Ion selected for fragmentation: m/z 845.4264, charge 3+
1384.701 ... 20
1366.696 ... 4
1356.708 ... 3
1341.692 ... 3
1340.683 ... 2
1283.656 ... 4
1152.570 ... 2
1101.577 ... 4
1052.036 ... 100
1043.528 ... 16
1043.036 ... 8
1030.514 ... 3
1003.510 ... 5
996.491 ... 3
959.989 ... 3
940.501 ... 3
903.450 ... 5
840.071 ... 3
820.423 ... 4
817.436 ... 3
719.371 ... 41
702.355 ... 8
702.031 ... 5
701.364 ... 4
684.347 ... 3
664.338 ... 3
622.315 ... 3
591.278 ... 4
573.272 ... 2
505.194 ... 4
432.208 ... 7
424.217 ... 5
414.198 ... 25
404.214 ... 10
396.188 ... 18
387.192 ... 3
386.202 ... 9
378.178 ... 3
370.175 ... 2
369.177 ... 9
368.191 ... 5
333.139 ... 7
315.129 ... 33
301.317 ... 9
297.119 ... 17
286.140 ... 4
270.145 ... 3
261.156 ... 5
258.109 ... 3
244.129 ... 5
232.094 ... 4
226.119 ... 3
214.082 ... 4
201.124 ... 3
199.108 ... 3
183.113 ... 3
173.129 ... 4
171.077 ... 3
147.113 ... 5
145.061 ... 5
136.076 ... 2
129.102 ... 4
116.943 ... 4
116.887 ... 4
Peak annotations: {"147.113": "y1", "261.156": "y2", "424.217": "y3", "622.315": "y5", "719.371": "y6", "820.423": "y7", "903.450": "y15++", "959.989": "y16++", "1003.510": "y17++", "1052.036": "y18++", "1101.577": "y19++", "145.061": "b2", "232.094": "b3", "333.139": "b4", "432.208": "b5", "129.102": "y1-H2O", "244.129": "y2-NH3", "701.364": "y6-H2O", "1043.036": "y18-H2O++", "1043.528": "y18-NH3++", "214.082": "b3-H2O", "315.129": "b4-H2O", "414.198": "b5-H2O", "996.491": "b19-H2O++", "404.214": "a5", "173.129": "TV-CO internal", "183.113": "TV-H2O internal", "199.108": "TP internal", "201.124": "TV internal", "136.076": "imm. Y"}
Leading candidate: SGSTVPSILNRMQTNQTPPTYNK [0.99]
Modifications: none
Formula: C107H176N32O37S
Calculated monoisotopic mass: 2533.2595 Da
Precursor error: -0.8 ppm
Intensity explained: 65%
Bonds covered: 13 of 22
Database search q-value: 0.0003
Peptide ends: one end was not made by the enzyme

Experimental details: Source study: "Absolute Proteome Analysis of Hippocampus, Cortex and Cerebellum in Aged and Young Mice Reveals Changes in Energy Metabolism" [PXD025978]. Organism: Mus musculus. The proteins underwent trypsin digestion. Data were collected with HCD fragmentation on Q Exactive HF.